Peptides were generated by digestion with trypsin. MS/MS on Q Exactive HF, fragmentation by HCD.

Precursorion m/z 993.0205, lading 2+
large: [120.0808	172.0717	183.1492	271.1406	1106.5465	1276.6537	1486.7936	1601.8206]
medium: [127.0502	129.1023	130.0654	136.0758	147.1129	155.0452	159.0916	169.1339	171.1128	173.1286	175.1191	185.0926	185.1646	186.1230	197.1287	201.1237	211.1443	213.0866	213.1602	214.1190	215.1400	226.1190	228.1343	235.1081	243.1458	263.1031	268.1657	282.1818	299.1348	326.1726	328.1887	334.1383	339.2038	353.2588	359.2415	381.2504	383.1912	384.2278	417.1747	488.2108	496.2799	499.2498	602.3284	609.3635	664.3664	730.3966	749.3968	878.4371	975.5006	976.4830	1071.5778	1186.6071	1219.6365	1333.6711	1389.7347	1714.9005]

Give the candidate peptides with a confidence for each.
GNVIDPIGLIDEFGADAIR (99%)

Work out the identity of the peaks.
175.1191 -> y1; 359.2415 -> y3; 602.3284 -> y6; 749.3968 -> y7; 878.4371 -> y8; 1106.5465 -> y10; 1219.6365 -> y11; 1276.6537 -> y12; 1389.7347 -> y13; 1486.7936 -> y14; 1601.8206 -> y15; 1714.9005 -> y16; 172.0717 -> b2; 271.1406 -> b3; 384.2278 -> b4; 499.2498 -> b5; 155.0452 -> b2-NH3; 243.1458 -> a3; 171.1128 -> int(IG); 183.1492 -> int(PI-CO); 185.0926 -> int(DP-CO); 185.1646 -> int(VI-CO); 186.1230 -> int(NV-CO); 211.1443 -> int(PI); 213.0866 -> int(DP); 213.1602 -> int(VI); 214.1190 -> int(NV); 268.1657 -> int(PIG); 326.1726 -> int(IDP); 328.1887 -> int(VID); 334.1383 -> int(EFG); 381.2504 -> int(PIGL); 383.1912 -> int(DPIG); 609.3635 -> int(PIGLID); 120.0808 -> Imm-F